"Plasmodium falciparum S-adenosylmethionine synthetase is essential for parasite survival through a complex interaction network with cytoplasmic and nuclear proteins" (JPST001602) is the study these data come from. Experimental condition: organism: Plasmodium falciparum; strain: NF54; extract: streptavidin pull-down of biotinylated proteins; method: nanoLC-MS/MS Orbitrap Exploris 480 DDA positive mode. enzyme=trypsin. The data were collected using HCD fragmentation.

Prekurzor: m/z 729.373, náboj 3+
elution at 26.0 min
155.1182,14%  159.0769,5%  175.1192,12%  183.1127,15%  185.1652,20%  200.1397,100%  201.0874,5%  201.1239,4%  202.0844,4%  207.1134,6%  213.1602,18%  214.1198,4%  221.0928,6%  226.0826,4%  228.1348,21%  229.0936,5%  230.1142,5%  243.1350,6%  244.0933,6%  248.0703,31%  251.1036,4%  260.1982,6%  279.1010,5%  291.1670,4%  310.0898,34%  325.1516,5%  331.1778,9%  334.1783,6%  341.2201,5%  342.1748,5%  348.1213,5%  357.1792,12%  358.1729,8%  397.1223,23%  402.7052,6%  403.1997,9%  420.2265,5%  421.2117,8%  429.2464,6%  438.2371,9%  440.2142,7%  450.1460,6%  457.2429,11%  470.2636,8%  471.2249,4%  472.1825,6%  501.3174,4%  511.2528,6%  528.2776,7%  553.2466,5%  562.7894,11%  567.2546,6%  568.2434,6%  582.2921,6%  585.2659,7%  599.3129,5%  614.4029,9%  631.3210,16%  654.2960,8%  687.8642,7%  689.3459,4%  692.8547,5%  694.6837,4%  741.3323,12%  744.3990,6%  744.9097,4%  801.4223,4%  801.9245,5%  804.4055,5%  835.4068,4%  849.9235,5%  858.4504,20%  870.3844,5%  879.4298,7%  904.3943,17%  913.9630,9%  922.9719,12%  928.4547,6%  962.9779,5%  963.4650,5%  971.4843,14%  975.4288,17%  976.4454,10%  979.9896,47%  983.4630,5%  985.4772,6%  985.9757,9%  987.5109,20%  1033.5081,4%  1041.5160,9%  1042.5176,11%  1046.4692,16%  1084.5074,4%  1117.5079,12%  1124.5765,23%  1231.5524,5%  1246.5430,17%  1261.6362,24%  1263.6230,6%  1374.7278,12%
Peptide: NINENNIIHHEEDINVIR (confidence 0.99)
Mods: none; Elemental formula: C92H148N30O32; Calculated monoisotopic mass: 2185.0876 Da; Intensity explained: 43%; Precursor neutral mass: 2185.097 Da; Order not shown by the fragments: N1-I2, E11-D13, N15-I17
Peak identities: y1 175.1192 | y4 501.3174 | y5 614.4029 | y8 987.5109 | y9 1124.5765 | y9++ 562.7894 | y10 1261.6362 | y10++ 631.3210 | y11 1374.7278 | y11++ 687.8642 | y12++ 744.3990 | y13++ 801.4223 | y14++ 858.4504 | y15++ 922.9719 | y16++ 979.9896 | b2 228.1348 | b3 342.1748 | b4 471.2249 | b5 585.2659 | y14-NH3++ 849.9235 | y15-H2O++ 913.9630 | y16-NH3++ 971.4843 | b3-NH3 325.1516 | b5-H2O 567.2546 | b5-NH3 568.2434 | a2 200.1397 | int(NII) 341.2201 | int(INE) 357.1792 | int(NENN) 472.1825 | y13++ 13C 801.9245